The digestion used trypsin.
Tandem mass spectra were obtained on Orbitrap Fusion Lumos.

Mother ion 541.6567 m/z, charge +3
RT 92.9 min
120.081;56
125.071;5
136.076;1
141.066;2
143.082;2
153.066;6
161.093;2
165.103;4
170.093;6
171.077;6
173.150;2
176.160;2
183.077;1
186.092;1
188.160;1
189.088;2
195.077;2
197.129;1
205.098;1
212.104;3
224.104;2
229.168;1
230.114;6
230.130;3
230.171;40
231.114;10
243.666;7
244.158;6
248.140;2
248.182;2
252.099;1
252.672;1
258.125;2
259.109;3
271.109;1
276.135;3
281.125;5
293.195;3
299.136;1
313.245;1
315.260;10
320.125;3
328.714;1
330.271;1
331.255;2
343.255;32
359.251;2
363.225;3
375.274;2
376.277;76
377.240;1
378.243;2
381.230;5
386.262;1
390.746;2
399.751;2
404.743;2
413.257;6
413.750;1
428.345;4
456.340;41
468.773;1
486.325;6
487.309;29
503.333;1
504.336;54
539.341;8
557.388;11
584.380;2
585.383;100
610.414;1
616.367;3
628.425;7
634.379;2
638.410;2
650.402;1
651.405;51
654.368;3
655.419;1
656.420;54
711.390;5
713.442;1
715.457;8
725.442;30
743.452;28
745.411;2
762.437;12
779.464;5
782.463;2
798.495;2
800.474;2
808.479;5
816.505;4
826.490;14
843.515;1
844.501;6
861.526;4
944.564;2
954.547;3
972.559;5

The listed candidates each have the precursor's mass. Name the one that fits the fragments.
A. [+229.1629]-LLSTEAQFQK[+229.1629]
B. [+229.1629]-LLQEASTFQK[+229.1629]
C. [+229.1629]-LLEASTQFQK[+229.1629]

Answer: C
Ion matches (b and y): 9 for A, 8 for B and 12 for C.

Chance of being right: 99%
Fragment assignments: 120.08 imm(F) | 161.09 int. ST-CO | 171.08 int. ST-H2O | 189.09 int. ST | 212.10 int. TQ-H2O | 230.11 int. TQ | 230.17 intact tag | 244.16 y2-NH3++ | 248.14 int. QF-CO | 252.67 y2++ | 276.14 int. QF | 315.26 a1 | 343.26 b1 | 359.25 y1-NH3 | 376.28 y1 | 428.35 a2 | 456.34 b2 | 486.33 y2-H2O | 487.31 y2-NH3 | 504.34 y2 | 557.39 a3 | 585.38 b3 | 628.43 a4 | 634.38 y3-NH3 | 638.41 b4-H2O | 651.41 y3 | 656.42 b4 | 715.46 a5 | 725.44 b5-H2O | 743.45 b5 | 762.44 y4-NH3 | 779.46 y4 | 816.51 a6 | 826.49 b6-H2O | 844.50 b6 | 944.56 a7 | 954.55 b7-H2O | 972.56 b7